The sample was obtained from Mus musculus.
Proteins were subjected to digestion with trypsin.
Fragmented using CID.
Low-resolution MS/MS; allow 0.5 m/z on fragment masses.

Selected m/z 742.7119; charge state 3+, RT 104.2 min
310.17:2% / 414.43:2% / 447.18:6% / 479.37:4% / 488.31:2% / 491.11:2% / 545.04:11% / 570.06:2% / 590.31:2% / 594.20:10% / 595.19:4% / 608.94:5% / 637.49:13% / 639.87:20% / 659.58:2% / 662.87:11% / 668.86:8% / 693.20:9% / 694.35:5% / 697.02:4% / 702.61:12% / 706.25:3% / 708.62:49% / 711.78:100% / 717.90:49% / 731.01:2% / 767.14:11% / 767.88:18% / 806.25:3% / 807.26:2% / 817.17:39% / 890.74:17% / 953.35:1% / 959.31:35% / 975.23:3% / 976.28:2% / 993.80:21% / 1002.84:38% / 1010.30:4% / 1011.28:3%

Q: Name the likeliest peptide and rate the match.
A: (tmt)-LADQC(cam)TGLQGFLVFHSFG
Chance of being right: 99%

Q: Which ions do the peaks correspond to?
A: y(3) = 310.17 | y(4) = 447.18 | y(5) = 594.20 | y(5) isotope = 595.19 | b(9)²⁺ = 608.94 | b(10)²⁺ = 637.49 | y(6) = 693.20 | y(6) isotope = 694.35 | b(12)²⁺ = 767.88 | y(7) = 806.25 | y(7) isotope = 807.26 | b(5) or b(13)²⁺ = 817.17 | b(14)²⁺ = 890.74 | y(8) = 953.35 | b(15)²⁺ = 959.31 | b(7) = 975.23 | b(7) isotope = 976.28 | b(16)-H2O²⁺ or b(16)-NH3²⁺ = 993.80 | b(16)²⁺ = 1002.84 | y(9) = 1010.30 | y(9) isotope = 1011.28

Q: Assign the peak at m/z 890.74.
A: Peak m/z 890.74 -> b(14)²⁺: the first 14 residues (LADQCTGLQGFLVF), charge 2+.

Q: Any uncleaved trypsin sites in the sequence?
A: No missed sites.

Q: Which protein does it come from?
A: Tubulin alpha-1A chain (Tuba1a, P68369), residues 125 to 142 (other genes whose proteins hold it: 3).